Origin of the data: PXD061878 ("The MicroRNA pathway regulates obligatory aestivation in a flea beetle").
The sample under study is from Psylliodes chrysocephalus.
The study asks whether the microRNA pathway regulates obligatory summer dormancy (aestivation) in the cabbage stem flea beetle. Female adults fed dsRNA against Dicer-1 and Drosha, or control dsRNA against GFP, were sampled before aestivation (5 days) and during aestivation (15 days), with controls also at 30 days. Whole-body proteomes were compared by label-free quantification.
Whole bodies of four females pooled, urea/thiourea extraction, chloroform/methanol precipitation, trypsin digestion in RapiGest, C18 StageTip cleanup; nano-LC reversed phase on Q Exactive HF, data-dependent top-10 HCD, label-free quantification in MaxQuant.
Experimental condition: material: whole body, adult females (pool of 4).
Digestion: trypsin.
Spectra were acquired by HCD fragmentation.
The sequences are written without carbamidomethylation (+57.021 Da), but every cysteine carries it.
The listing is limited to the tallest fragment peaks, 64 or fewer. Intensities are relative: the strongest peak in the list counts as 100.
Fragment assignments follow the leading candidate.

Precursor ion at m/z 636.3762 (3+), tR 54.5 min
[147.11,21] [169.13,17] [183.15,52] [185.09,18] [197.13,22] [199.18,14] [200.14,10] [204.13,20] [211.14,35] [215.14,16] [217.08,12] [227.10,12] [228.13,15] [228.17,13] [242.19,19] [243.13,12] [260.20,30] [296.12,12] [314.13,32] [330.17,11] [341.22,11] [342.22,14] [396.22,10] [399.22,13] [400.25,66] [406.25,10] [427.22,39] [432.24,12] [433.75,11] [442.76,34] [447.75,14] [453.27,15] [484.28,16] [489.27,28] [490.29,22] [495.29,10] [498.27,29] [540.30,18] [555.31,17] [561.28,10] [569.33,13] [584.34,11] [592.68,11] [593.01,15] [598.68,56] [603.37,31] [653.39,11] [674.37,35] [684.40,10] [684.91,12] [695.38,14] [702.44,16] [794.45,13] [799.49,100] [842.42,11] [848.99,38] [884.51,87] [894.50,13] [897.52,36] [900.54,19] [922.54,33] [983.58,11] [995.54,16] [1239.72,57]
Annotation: 147.11 y1 +K, 490.29 y4 +TE[+14.0157]V, 603.37 y5 +I, 702.44 y6 +V, 799.49 y7 +P, 400.25 y7++, 900.54 y8 +T, 1239.72 y11 +PEL, 684.40 y12++ +K, 848.99 y15++ +SEI, 897.52 y16++ +P, 598.68 y16+++, 211.14 b2 +IP, 427.22 b4 +SE, 540.30 b5 +I, 894.50 b8 +KPE, 447.75 b8++, 228.17 y2-H2O, 495.29 b9-H2O++, 183.15 a2, 399.22 a4, 169.13 int. PV-CO, 185.09 int. PS, 197.13 int. PV, 215.14 int. LT, 217.08 int. SE, 227.10 int. PE, 242.19 int. IK, 243.13 int. EI, 296.12 int. PSE-H2O, 314.13 int. PSE, 330.17 int. SEI, 555.31 int. PSEIK, 653.39 int. PVITE[+14.0157]V, 684.91 y12++ M+1
Candidates:
  IPSEIKPELTPVITE[+14.0157]VK [low]